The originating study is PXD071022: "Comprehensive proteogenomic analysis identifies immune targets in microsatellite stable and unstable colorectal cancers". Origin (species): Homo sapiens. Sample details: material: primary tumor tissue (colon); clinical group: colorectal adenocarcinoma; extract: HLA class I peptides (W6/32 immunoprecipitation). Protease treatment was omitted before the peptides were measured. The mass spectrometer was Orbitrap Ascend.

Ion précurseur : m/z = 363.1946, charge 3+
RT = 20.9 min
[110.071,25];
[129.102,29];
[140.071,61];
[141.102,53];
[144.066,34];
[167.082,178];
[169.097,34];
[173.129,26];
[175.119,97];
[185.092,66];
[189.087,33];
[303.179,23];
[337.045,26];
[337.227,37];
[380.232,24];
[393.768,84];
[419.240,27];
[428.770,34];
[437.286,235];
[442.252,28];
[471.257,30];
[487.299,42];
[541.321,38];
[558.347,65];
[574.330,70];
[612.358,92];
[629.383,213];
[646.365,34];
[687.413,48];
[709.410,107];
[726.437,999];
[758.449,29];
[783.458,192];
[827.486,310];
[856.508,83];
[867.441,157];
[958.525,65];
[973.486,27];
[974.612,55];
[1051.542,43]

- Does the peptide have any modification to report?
  Negative.

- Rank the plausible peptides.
  EMTPAVRQR - almost certain

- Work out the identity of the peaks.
  175.119	y1+
303.179	y2+
558.347	y4+
629.383	y5+
726.437	y6+
827.486	y7+
958.525	y8+
442.252	y3-NH3+
541.321	y4-NH3+
612.358	y5-NH3+
709.410	y6-NH3+
471.257	y8-NH3++
141.102	internal PA-CO
169.097	internal PA
Likely also present: ETPAISPSKR, charge 3, m/z 362.54; its peaks: y4+ 487.299, y5+ 574.330, y6+ 687.413, y7+ 758.449